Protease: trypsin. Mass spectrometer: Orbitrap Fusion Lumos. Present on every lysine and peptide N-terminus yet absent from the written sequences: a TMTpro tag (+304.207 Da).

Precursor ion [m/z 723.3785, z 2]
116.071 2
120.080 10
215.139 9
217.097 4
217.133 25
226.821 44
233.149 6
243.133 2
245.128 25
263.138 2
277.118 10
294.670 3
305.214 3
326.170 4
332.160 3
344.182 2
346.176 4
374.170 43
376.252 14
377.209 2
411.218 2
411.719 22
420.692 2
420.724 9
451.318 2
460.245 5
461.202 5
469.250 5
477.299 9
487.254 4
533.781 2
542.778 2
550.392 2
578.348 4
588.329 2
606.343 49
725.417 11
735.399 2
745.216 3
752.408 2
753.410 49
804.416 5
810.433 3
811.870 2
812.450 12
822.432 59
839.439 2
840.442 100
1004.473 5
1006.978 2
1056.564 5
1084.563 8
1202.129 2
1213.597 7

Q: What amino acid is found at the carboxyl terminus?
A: That is threonine (T).

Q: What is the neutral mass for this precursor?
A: Evaluating 2 × (m/z − 1.00728) gives 1444.742 Da.

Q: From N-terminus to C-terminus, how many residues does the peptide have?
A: Number of residues: 10.

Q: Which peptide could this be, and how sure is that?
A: ATEFSPFELT
How sure: 99%

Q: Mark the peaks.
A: y2 = 233.149, b1 = 376.252, b2 = 477.299, b3 = 606.343, b4 = 753.410, b5 = 840.442, b7 = 1084.563, b8 = 1213.597, y2-H2O = 215.139, y3-H2O = 344.182, b3-H2O = 588.329, b4-H2O = 735.399, b5-H2O = 822.432, a3 = 578.348, a4 = 725.417, a5 = 812.450, a7 = 1056.564, int PF-CO = 217.133, int EL = 243.133, int PF = 245.128, int EF = 277.118, int FSP = 332.160, int PFE = 374.170, int EFSP = 461.202, int PFEL = 487.254, imm F = 120.080, intact tag = 305.214

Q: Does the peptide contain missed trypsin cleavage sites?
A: Zero.

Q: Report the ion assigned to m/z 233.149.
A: The ion observed at m/z 233.149 is y2. It represents the last 2 residues (LT), charge 1+.

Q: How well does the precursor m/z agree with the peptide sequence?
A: Theory gives m/z 723.3778; the error is then +1.0 ppm.

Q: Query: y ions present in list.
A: y2.